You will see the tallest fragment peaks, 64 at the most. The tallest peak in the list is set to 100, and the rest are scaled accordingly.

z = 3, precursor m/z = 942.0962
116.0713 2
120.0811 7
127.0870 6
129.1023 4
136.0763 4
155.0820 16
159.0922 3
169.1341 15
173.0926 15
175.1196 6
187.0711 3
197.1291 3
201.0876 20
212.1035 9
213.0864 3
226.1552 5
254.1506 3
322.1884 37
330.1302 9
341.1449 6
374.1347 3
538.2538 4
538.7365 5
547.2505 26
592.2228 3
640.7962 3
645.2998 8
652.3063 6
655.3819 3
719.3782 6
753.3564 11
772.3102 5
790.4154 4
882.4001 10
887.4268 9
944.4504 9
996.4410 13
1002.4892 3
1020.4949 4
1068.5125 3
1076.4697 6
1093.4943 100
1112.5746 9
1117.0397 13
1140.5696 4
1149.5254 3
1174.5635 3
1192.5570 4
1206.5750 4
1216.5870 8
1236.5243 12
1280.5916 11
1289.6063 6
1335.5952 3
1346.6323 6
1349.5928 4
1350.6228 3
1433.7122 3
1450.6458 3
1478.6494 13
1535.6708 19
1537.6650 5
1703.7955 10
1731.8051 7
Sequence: AEEFDPERFDLEGPVPNETNTDFR, near certain, 99%
PTMs: none; Precursor mass error: +1.6 ppm; Share of listed intensity explained: 78%; Bonds covered: 18 of 23; Precursor neutral mass: 2823.267 Da
Fragment assignments:
m/z 120.0811: F immonium
m/z 127.0870: int GP-CO
m/z 155.0820: int GP
m/z 169.1341: int PV-CO
m/z 173.0926: a2
m/z 175.1196: y1
m/z 187.0711: int EG
m/z 197.1291: int PV
m/z 201.0876: b2
m/z 212.1035: int PN
m/z 213.0864: int DP
m/z 254.1506: int GPV
m/z 322.1884: y2
m/z 330.1302: b3
m/z 341.1449: int PNE
m/z 538.7365: y9-NH3++
m/z 547.2505: y9++
m/z 592.2228: b5
m/z 645.2998: int PERFD
m/z 652.3063: y5
m/z 753.3564: y6
m/z 882.4001: y7
m/z 996.4410: y8
m/z 1068.5125: y18++
m/z 1076.4697: y9-NH3
m/z 1093.4943: y9
m/z 1117.0397: y19++
m/z 1174.5635: y20++
m/z 1192.5570: y10
m/z 1236.5243: b10
m/z 1289.6063: y11
m/z 1346.6323: y12
m/z 1349.5928: b11
m/z 1450.6458: a12
m/z 1478.6494: b12
m/z 1535.6708: b13
m/z 1703.7955: y15
m/z 1731.8051: b15

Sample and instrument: The peptides result from digestion with trypsin. Peptide fragmentation: HCD.